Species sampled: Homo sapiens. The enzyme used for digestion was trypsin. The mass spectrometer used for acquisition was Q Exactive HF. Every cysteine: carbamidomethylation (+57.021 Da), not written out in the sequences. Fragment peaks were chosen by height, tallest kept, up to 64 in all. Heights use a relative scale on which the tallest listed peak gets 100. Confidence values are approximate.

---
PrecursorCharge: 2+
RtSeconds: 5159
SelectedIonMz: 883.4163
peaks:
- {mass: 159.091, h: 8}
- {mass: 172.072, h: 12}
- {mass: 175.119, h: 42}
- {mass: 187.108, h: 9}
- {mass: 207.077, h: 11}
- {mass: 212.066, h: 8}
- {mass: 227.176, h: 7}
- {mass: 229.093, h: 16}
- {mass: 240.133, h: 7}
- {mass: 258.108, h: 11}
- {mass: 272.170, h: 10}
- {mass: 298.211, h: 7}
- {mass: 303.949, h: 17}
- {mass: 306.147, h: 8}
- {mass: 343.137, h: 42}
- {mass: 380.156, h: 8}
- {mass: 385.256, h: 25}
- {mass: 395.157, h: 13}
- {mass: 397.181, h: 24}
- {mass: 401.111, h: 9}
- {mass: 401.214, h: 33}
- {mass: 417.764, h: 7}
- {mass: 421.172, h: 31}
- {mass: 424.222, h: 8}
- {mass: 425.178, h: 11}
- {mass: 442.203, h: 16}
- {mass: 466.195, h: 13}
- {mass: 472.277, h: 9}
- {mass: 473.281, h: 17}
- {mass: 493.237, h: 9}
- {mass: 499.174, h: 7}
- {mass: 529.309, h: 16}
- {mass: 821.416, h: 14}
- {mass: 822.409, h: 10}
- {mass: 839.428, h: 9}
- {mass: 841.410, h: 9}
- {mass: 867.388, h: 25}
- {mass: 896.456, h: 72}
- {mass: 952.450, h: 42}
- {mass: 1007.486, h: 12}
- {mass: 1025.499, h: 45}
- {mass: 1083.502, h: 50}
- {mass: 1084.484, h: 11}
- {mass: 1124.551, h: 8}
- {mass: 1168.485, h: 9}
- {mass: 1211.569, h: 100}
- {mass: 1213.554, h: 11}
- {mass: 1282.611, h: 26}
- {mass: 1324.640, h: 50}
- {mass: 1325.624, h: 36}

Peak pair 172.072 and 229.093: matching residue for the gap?
With a residue mass of 57.021, glycine (G) matches the gap of 57.021.

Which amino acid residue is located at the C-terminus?
R, arginine.

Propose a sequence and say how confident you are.
NGGNVLQMMYEKPER [0.90]

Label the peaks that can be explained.
175.119,y1
401.214,y3
529.309,y4
821.416,y6
952.450,y7
1083.502,y8
1324.640,y10
172.072,b2
229.093,b3
343.137,b4
442.203,b5
212.066,b3-NH3
425.178,b5-NH3

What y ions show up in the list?
y1, y3, y4, y6, y7, y8 and y10.